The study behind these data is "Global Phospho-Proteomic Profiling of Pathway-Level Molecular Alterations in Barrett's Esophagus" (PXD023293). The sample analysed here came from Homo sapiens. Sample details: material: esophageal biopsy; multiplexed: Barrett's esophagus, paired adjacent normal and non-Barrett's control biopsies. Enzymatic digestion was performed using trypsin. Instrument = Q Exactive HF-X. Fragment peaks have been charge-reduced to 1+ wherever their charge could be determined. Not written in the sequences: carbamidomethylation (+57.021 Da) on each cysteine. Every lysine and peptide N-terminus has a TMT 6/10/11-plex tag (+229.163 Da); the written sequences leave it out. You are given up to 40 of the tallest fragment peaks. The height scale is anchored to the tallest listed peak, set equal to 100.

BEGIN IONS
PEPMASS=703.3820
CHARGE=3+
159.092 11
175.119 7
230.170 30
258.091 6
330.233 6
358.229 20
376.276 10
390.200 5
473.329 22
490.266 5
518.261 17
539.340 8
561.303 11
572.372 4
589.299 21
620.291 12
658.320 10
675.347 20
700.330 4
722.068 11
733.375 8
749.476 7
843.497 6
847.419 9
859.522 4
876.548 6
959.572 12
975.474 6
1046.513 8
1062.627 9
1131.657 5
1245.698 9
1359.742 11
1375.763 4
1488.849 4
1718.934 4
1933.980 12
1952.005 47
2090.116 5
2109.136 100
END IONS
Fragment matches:
mz,ion
159.092,imm(W)
175.119,y1
230.170,tag ion
390.200,b1
572.372,y3-NH3
620.291,b3
733.375,b4
847.419,b5
859.522,y6-NH3
876.548,y6
975.474,b6
1046.513,b7
1062.627,y7
1375.763,y10
1488.849,y11
1718.934,y13
Sequence: CTELNQAWSSLGKR
ID confidence: very high
Lower-ranked matches: none found
Mods: only the fixed ones
Formula: C85[13C]8H152N24[15N]2O27S
Monoisotopic mass: 2107.1250 Da
Error: -0.4 ppm
Bonds covered: 8 of 13
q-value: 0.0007
Stretches of unproven order: T2-E3, S9-K13